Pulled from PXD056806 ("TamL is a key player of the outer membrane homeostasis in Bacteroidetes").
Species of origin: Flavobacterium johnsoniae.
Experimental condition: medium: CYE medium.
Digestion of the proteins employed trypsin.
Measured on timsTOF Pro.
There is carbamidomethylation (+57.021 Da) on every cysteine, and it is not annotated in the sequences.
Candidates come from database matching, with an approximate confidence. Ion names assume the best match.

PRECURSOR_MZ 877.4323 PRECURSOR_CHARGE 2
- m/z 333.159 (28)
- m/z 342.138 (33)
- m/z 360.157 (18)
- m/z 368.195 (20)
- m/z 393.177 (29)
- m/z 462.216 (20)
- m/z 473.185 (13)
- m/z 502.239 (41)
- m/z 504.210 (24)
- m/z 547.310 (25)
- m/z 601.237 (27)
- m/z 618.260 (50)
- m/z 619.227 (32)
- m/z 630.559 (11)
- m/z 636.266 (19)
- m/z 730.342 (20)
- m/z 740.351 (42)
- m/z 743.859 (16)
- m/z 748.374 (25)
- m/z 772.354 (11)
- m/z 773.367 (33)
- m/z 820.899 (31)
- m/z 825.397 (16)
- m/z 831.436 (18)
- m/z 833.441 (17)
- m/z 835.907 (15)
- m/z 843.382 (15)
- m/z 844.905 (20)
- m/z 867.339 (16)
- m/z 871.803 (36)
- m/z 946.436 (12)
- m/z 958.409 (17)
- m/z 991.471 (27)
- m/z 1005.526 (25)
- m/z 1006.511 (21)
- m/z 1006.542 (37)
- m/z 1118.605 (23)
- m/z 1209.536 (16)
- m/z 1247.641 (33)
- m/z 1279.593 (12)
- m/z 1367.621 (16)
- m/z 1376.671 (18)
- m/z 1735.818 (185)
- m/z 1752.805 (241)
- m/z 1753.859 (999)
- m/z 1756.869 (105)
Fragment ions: 547.310 = y5; 1005.526 = y9; 1118.605 = y10 +I; 1247.641 = y11 +E; 748.374 = y13++ +TF; 360.157 = b4; 636.266 = b6 +FE; 342.138 = b4-H2O; 618.260 = b6-H2O; 619.227 = b6-NH3; 1753.859 = p
Peptide call: NSGTFEIESELNKGTK - highly likely
Modified residues: none; Monoisotopic mass: 1752.8530 Da; Precursor error: -1.7 ppm; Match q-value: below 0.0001; From protein: histidine kinase (SAMN05444388_101500, A0A1M5GP24); Observed mass: 1752.850 Da; Order taken from the database: N1-G3, E8-L11, N12-K16